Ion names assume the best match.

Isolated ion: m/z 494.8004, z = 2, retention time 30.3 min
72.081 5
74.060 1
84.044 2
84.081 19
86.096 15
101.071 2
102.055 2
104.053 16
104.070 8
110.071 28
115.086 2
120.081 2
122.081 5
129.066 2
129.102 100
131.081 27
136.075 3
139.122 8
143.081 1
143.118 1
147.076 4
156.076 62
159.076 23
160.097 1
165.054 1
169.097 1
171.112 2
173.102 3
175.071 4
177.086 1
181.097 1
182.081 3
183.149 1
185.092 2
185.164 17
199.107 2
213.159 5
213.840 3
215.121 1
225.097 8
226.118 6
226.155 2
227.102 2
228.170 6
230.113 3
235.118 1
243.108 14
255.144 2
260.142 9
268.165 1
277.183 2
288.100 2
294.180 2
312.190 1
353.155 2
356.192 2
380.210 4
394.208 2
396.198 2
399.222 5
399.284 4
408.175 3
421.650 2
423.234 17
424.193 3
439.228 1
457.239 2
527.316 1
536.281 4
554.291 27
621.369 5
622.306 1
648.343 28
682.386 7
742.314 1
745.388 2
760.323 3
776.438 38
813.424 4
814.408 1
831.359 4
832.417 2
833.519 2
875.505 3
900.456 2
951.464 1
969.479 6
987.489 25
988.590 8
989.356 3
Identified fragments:
  156.076 y1
  255.144 y2
  423.234 y4
  648.343 y6
  776.438 y7
  875.505 y8
  213.159 b2
  833.519 b8
  380.210 y7-NH3^2
  185.164 a2
  988.590 precursor
  268.165 internal PAV
  394.208 internal PQPA
  72.081 V immonium
  84.044 Q-NH3 immonium
  84.081 K-NH3 immonium
  86.096 L/I immonium
  101.071 Q immonium
  110.071 H immonium
Proposed peptides:
1. IVKPQPAVH 99%
Molecular formula: C46H77N13O11
Calculated mass: 987.5866 Da
Precursor error: -0.3 ppm
Explained intensity: 39%
Cleavages seen: 6 of 8
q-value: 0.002
Protein: 5'-3' exoribonuclease 1 (XRN1, Q8IZH2)
Taxon: Homo sapiens
Precursor neutral mass: 987.586 Da
Residues the ladder does not order: P4-Q5, P6-A7

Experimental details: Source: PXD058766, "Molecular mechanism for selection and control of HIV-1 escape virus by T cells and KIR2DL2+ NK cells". Organisms in this study: Homo sapiens and Human immunodeficiency virus 1. The study examines how HLA-C*12:02-restricted CD8+ T cells select an HIV-1 Pol escape mutant (PolV472A) and how KIR2DL2+ NK cells recognise cells infected with it. HLA class I immunopeptidomes were profiled from CD4.221-C*12:02 cells infected with wild-type NL4-3 or the PolV472A mutant virus, each sample split into odd and even HPLC fraction pools. The sample: strain: CD4.221-C*12:02; material: B lymphoblastoid cells; treatment: HIV-1 NL4-3 infection; genotype: virus wild type; time: 3 days post infection; extract: HLA class I peptides (W6/32 immunoprecipitation); fraction: even fraction pool. The analysis was done without digesting the sample with a protease. Instrument = Q Exactive HF.